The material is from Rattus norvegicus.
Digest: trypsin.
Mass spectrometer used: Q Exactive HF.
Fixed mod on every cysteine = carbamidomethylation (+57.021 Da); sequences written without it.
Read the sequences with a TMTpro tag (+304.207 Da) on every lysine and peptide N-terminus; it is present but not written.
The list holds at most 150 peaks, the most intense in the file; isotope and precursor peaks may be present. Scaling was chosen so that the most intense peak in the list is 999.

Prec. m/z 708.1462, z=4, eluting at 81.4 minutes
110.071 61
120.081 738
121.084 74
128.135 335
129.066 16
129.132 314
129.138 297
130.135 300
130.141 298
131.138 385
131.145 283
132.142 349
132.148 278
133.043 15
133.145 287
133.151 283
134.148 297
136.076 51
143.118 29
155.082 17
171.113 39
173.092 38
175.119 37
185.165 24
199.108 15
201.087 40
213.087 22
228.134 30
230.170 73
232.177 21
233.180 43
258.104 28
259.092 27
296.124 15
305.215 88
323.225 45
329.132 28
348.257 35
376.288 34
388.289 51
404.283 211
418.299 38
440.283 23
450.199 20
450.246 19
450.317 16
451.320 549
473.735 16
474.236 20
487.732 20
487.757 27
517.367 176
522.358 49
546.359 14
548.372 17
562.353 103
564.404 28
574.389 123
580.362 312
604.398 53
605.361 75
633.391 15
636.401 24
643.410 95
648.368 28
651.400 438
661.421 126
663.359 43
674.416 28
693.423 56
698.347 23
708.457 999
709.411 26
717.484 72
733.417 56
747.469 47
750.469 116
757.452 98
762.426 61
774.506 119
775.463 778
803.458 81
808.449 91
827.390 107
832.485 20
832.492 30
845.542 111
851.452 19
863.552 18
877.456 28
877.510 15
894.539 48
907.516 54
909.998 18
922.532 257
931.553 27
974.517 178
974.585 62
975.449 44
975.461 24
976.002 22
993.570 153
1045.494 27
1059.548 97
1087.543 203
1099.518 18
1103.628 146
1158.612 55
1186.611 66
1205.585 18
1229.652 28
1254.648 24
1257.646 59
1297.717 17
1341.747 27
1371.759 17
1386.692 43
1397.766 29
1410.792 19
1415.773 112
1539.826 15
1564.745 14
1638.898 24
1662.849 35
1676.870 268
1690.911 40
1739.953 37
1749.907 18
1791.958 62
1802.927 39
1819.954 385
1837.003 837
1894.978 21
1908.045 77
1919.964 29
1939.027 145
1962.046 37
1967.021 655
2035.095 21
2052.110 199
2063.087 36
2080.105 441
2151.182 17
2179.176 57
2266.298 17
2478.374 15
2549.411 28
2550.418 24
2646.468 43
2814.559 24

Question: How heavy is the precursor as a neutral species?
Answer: 2828.556 Da, obtained as 4 × (m/z − 1.00728).

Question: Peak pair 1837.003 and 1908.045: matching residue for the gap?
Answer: A residue mass of 71.037, that of alanine (A), matches the observed gap of 71.042.

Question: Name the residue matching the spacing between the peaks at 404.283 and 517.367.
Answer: The two peaks differ by 113.084; this matches leucine or isoleucine (L/I), residue mass 113.084.

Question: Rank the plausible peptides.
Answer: VIGSNFAPTVERDEFLVAEK
Assignment confidence: very strong
Also possible: n/a

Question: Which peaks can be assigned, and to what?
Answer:
mz,ion
120.081,imm. F
121.084,imm. F isotope
128.135,reporter
129.132,reporter
129.138,reporter
130.135,reporter
130.141,reporter
131.138,reporter
131.145,reporter
132.142,reporter
132.148,reporter
133.145,reporter
133.151,reporter
134.148,reporter
143.118,int(IG-CO)
171.113,int(IG)
173.092,int(AE-CO)
199.108,int(PT)
201.087,int(AE)
305.215,whole tag
376.288,a1
404.283,b1
451.320,y1
517.367,b2
562.353,y2-H2O
574.389,b3
580.362,y2
633.391,y3-H2O
643.410,b4-H2O
651.400,y3
661.421,b4
698.347,int(PTVERD)
747.469,a5
750.469,y4
757.452,b5-H2O
775.463,b5
845.542,y5-H2O
863.552,y5
894.539,a6
909.998,y13-H2O++
922.532,b6
993.570,b7
1410.792,y9
1539.826,y10
1638.898,y11
1690.911,b13
1739.953,y12
1791.958,a14
1802.927,b14-NH3
1819.954,b14
1837.003,y13
1908.045,y14
1939.027,a15
1967.021,b15
2052.110,a16
2063.087,b16-NH3
2080.105,b16
2151.182,a17
2179.176,b17

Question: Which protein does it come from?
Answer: Tubulin gamma complex component 3 (Tubgcp3, A0A8I6GLP6), residues 38 to 57.

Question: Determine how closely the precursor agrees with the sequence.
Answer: Calc. m/z 708.1465, error -0.4 ppm.

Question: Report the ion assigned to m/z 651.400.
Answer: m/z: 651.400 | Ion: y3 | Description: the last 3 residues (AEK), charge 1+

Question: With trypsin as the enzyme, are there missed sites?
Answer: Cleavage was missed after R12, for a total of 1.